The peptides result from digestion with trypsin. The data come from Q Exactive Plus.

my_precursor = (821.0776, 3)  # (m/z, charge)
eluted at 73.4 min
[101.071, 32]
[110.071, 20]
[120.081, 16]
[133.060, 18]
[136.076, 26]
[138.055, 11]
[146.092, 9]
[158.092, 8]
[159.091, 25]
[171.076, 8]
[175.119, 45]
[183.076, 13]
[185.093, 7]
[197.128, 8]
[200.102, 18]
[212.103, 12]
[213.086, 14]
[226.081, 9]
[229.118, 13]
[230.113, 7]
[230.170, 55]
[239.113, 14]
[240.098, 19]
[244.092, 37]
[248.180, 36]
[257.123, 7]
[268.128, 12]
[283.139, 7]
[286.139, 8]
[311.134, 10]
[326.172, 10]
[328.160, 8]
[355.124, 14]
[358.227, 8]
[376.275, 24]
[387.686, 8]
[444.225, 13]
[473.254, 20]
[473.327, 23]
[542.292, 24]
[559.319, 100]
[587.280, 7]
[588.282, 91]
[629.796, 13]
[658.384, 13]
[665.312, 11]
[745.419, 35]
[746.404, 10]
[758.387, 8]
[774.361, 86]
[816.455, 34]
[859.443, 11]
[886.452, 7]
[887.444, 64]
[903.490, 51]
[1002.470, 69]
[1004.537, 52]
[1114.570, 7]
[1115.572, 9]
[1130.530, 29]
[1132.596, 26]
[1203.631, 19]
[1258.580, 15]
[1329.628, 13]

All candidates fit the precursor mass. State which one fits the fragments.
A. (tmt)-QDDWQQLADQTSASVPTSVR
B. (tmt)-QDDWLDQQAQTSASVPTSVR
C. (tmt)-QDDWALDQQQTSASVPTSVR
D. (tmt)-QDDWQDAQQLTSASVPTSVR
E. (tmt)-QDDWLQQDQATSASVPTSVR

Option B, (tmt)-QDDWLDQQAQTSASVPTSVR. Matched ions (b and y): 13 for A, 18 for B, 13 for C, 11 for D and 14 for E.

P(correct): 99%
Marked peaks:
  559.32 y5
  588.28 b3
  774.36 b4
  1002.47 b6
  887.44 b5
  230.17 cleaved tag
  1004.54 y10
  903.49 y9
  175.12 y1
  244.09 int. DQ
  745.42 y7
  816.46 y8
  101.07 immonium Q
  1130.53 b7
  1132.60 y11
  159.09 immonium W
  542.29 y5-NH3
  473.25 b2
  1203.63 y12
  200.10 int. QA
  1258.58 b8
  229.12 int. LD
  1329.63 b9
  658.38 y6
  212.10 int. QT-H2O
  268.13 int. PTS-H2O
  1115.57 y11-NH3
  358.23 b1
  158.09 y1-NH3
  197.13 int. VP
  286.14 int. PTS
  328.16 int. QQA
  257.12 int. QQ
  230.11 int. QT